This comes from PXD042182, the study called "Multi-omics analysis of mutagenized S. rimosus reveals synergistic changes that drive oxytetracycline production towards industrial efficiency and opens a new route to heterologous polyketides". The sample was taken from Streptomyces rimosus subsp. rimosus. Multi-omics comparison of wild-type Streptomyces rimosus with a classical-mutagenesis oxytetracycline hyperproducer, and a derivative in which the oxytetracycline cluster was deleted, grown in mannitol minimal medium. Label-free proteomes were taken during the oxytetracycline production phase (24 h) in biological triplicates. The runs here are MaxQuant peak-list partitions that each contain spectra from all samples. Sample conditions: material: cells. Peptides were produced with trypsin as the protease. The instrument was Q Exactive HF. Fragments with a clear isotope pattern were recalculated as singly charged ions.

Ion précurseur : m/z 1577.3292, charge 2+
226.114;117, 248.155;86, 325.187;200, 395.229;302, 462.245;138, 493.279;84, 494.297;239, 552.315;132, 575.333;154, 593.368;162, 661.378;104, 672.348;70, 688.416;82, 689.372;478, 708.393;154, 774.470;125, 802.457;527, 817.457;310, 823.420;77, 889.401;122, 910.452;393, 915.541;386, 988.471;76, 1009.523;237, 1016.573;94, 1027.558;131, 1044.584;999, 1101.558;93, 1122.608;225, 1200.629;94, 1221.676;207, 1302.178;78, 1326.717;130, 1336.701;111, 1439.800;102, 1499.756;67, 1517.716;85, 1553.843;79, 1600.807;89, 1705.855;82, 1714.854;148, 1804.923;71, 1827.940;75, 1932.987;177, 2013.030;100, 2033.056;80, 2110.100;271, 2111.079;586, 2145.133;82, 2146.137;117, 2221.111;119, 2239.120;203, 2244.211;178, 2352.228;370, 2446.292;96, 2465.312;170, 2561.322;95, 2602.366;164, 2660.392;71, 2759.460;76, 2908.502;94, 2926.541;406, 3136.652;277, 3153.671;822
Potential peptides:
* NLPQVHILEPGQLNTYDVLVSDDVVFTK	almost certain, 99%
Modified residues: none | Elemental formula: C143H225N35O45 | Bonds covered: 22 of 27 | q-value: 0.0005 | Protein's organism: Streptomyces rimosus | Order not fixed by the main ion series: N1-L2, Q4-V5, G11-Q12, F26-K28
Interpreted peaks:
226.114;117 <?>, 248.155;86 <?>, 325.187;200 <b3>, 395.229;302 <y3>, 462.245;138 <int. PQVH>, 493.279;84 <int. HILE>, 494.297;239 <y4>, 552.315;132 <b5>, 575.333;154 <int. PQVHI>, 593.368;162 <y5>, 661.378;104 <a6>, 672.348;70 <b6-NH3>, 688.416;82 <int. PQVHIL>, 689.372;478 <b6>, 708.393;154 <y6>, 774.470;125 <?>, 802.457;527 <b7>, 817.457;310 <?>, 823.420;77 <y7>, 889.401;122 <?>, 910.452;393 <y8>, 915.541;386 <b8>, 988.471;76 <?>, 1009.523;237 <y9>, 1016.573;94 <?>, 1027.558;131 <b9-NH3>, 1044.584;999 <b9>, 1101.558;93 <?>, 1122.608;225 <y10>, 1200.629;94 <?>, 1221.676;207 <y11>, 1302.178;78 <?>, 1326.717;130 <b12>, 1336.701;111 <y12>, 1439.800;102 <b13>, 1499.756;67 <y13>, 1517.716;85 <?>, 1553.843;79 <b14>, 1600.807;89 <y14>, 1705.855;82 <?>, 1714.854;148 <y15>, 1804.923;71 <?>, 1827.940;75 <y16>, 1932.987;177 <b17>, 2013.030;100 <y18>, 2033.056;80 <?>, 2110.100;271 <?>, 2111.079;586 <?>, 2145.133;82 <b19>, 2146.137;117 <b19+i>, 2221.111;119 <y20-H2O>, 2239.120;203 <y20>, 2244.211;178 <b20>, 2352.228;370 <?>, 2446.292;96 <b22>, 2465.312;170 <y22>, 2561.322;95 <b23>, 2602.366;164 <y23>, 2660.392;71 <?>, 2759.460;76 <b25>, 2908.502;94 <y26-H2O>, 2926.541;406 <y26>, 3136.652;277 <?>, 3153.671;822 <precursor>